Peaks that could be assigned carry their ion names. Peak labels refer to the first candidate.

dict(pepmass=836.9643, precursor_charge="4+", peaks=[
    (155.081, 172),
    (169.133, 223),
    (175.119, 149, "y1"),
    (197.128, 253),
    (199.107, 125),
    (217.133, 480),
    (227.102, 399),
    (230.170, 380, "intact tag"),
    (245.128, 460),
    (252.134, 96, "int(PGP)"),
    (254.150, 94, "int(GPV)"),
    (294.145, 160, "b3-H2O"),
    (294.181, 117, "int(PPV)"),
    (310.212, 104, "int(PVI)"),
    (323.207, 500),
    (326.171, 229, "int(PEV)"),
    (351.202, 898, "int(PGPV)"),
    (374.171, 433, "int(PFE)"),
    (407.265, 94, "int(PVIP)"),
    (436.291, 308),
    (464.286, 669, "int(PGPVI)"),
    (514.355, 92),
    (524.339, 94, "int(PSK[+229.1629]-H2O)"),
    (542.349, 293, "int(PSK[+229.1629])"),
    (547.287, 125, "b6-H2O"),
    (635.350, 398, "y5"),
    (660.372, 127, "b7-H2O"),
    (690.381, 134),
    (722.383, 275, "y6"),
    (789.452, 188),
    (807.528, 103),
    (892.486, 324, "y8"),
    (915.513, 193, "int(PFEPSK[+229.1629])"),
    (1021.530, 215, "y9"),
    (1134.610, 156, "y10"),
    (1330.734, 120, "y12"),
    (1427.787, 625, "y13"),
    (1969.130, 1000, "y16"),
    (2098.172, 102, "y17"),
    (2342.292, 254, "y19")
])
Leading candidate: [+42.0106]-ATPGPVIPEVPFEPSK[+229.1629]PPVIEGLSPTVYR (fairly high, 90%)
Modifications: acetylation on the N-terminus and a TMT 6/10/11-plex tag on K16
Calculated mass: 3343.8271 Da
Error: +0.3 ppm
Explained intensity: 69%
Source protein: HIG1 domain family member 2A, mitochondrial (HIGD2A, Q9BW72)
Position in protein: 2-30
Precursor neutral mass: 3343.828 Da
Order taken from the database: A1-V10, P11-F12, P14-K16, P18-V19, G22-L23, P25-Y28

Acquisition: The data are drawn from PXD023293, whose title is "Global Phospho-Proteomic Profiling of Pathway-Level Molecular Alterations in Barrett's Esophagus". The sample originates from Homo sapiens. Recorded for this sample: material: esophageal biopsy; multiplexed: Barrett's esophagus, paired adjacent normal and non-Barrett's control biopsies. Protein cleavage by trypsin. Mass spectrometer: Q Exactive HF-X. Fragment peaks have been charge-reduced to 1+ wherever their charge could be determined.